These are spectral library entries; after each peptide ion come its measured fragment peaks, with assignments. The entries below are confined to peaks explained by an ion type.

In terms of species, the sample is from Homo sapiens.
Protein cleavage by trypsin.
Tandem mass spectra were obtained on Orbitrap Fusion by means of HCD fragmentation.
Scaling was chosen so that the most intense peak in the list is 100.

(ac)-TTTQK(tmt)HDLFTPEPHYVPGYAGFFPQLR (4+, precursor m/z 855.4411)
<pre>
110.07; 16 imm(H)
136.08; 7 imm(Y)
207.12; 12 internal PH-CO
227.10; 7 b2-H2O+
230.17; 6 cleaved tag
235.12; 12 internal PH
324.16; 5 internal PEP
484.77; 5 b6++
513.31; 5 y4+
542.29; 16 b7++
598.83; 12 b8++
635.66; 16 b14+++
672.36; 11 b9++
690.02; 7 b15+++
713.88; 17 b10-H2O++
722.89; 17 b10++
827.43; 5 b12-NH3++
831.48; 5 b5+
835.93; 47 b12++
864.47; 10 y7+
884.46; 10 b13++
935.51; 9 y8+
952.99; 7 b14++
1155.60; 9 y10+
1252.65; 100 y11+
1351.72; 14 y12+
1514.78; 6 y13+
</pre>
Assignment confidence: firm

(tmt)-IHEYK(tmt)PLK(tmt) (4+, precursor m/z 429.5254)
<pre>
102.05; 15 imm(E)
110.07; 28 imm(H)
136.08; 30 imm(Y)
230.17; 100 cleaved tag
240.66; 26 b2++
293.71; 11 y3++
305.18; 33 b3++
315.26; 12 a1+
343.25; 37 b1+
376.28; 53 y1+
377.23; 15 b5+++
386.71; 10 b4++
452.32; 7 a2+
472.34; 35 y4++
480.31; 49 b2+
489.36; 32 y2+
521.33; 7 internal YK(tmt)
553.87; 21 y5++
565.34; 21 b5++
581.36; 4 a3+
586.41; 74 y3+
609.35; 29 b3+
618.39; 14 y6++
650.37; 6 internal EYK(tmt)
</pre>
Assignment confidence: firm

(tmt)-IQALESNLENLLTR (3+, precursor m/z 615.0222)
<pre>
102.06; 13 imm(E)
175.12; 12 y1+
202.08; 9 internal SN
230.17; 11 cleaved tag
276.17; 14 y2+
328.22; 8 internal LLT
343.25; 11 b1+
389.25; 20 y3+
471.31; 31 b2+
502.34; 13 y4+
514.36; 8 a3+
542.35; 100 b3+
655.44; 56 b4+
745.42; 72 y6+
784.48; 45 b5+
853.50; 12 b6-H2O+
858.51; 25 y7+
871.51; 18 b6+
967.55; 8 b7-H2O+
972.55; 14 y8+
985.55; 32 b7+
1042.55; 12 y9-NH3+
1059.58; 22 y9+
1171.60; 10 y10-NH3+
1188.62; 10 y10+
</pre>
Assignment confidence: firm

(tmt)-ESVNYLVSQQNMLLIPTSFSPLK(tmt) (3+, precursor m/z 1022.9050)
<pre>
230.17; 6 cleaved tag
243.11; 6 internal QN
344.16; 4 internal SQQ
374.15; 4 internal QNM
376.28; 17 y1+
458.20; 7 internal SQQN
586.41; 35 y3+
659.36; 12 b4+
673.44; 20 y4+
820.51; 9 y5+
822.42; 27 b5+
907.54; 9 y6+
935.51; 38 b6+
1008.60; 6 y7+
1034.57; 67 b7+
1087.63; 5 y8-H2O+
1105.65; 100 y8+
1121.61; 11 b8+
1122.61; 11 b8+ isotope
1218.73; 12 y9+
1249.66; 9 b9+
1331.82; 6 y10+
1332.81; 6 y10+ isotope
</pre>
Assignment confidence: firm

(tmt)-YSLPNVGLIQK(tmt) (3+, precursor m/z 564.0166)
<pre>
212.10; 15 internal PN
230.17; 17 cleaved tag
244.16; 6 y2-NH3++
376.28; 56 y1+
393.23; 4 b1+
480.27; 14 b2+
486.32; 4 y2-H2O+
487.31; 21 y2-NH3+
504.33; 100 y2+
575.34; 9 b3-H2O+
593.35; 69 b3+
617.42; 52 y3+
730.50; 10 y4+
776.45; 5 a5+
787.53; 29 y5+
804.45; 77 b5+
875.52; 6 a6+
903.52; 10 b6+
943.51; 5 b7-NH3+
960.54; 61 b7+
1045.63; 5 a8+
1073.62; 20 b8+
</pre>
Assignment confidence: firm

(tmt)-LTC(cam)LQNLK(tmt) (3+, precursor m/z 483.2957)
<pre>
101.07; 9 imm(Q)
133.04; 11 imm(C(cam))
230.17; 16 cleaved tag
315.26; 3 a1+
343.25; 9 b1+
376.28; 71 y1+
426.29; 9 b2-H2O+
444.30; 25 b2+
489.36; 31 y2+
576.34; 16 a3+
586.32; 6 b3-H2O+
586.38; 15 y3-NH3+
603.40; 55 y3+
604.33; 100 b3+
689.42; 10 a4+
714.44; 21 y4-NH3+
717.42; 28 b4+
731.46; 8 y4+
817.48; 2 a5+
845.48; 11 b5+
959.52; 6 b6+
</pre>
Assignment confidence: firm